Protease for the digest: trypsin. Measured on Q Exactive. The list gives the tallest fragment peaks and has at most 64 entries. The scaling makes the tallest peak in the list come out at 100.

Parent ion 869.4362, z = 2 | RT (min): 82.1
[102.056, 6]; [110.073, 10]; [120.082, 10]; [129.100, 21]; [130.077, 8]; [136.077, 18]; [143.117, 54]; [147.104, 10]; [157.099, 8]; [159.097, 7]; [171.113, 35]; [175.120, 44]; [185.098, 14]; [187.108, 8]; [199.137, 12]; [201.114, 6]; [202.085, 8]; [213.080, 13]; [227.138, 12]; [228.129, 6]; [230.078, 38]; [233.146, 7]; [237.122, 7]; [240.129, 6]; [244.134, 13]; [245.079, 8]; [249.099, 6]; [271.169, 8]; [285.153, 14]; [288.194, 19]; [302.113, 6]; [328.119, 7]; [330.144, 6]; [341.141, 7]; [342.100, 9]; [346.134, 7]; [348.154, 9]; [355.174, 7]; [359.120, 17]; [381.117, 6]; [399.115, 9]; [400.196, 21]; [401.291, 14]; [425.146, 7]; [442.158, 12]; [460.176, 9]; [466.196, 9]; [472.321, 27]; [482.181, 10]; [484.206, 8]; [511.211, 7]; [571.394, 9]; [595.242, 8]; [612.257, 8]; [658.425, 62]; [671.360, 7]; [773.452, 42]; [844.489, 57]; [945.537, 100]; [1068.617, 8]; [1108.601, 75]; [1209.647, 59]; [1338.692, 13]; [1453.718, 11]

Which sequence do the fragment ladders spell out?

The precursor, m/z 869.4362 with charge state 2+, has neutral mass 1736.858 Da.

y series, C-terminal end first, starting from the mass of water plus a proton (19.018):
y1 175.120: +156.102 = R
y3 401.291: +226.171 = perhaps L/I + L/I
y4 472.321: +71.030 = A
y5 571.394: +99.073 = V
y6 658.425: +87.031 = S
y7 773.452: +115.027 = D
y8 844.489: +71.037 = A
y9 945.537: +101.048 = T
y10 1108.601: +163.064 = Y
y11 1209.647: +101.046 = T
y12 1338.692: +129.045 = E
y13 1453.718: +115.026 = D
Remainder from the last y ion to MH+: 284.15 = a gap that fits F + H, or Q + R (order open)

b ladder, read from the N-terminal end, beginning with a proton (1.007):
b2 171.113: +170.106 = a gap that fits A + V, or G + L/I (order open)
b3 285.153: +114.040 = N

Result: [gap 170.106]NDETYTADSVA[gap 226.171]R, incomplete where a mass is shown.

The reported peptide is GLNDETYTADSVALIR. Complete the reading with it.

- GL: calculated 170.106, observed 170.106
- LI: calculated 226.168, observed 226.171
Calculated mass 1736.858 Da; observed 1736.858 Da.

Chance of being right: 99%
Assigned peaks:
ion	m/z
imm. E	102.056
imm. Y	136.077
a2+	143.117
b2+	171.113
y1+	175.120
int. SV	187.108
int. ND-CO	202.085
int. ND	230.078
int. DE	245.079
b3+	285.153
int. NDE	359.120
y3+	401.291
y4+	472.321
b5-H2O+	511.211
y5+	571.394
b6-H2O+	612.257
y6+	658.425
y7+	773.452
y8+	844.489
y9+	945.537
y10+	1108.601
y11+	1209.647
y12+	1338.692
y13+	1453.718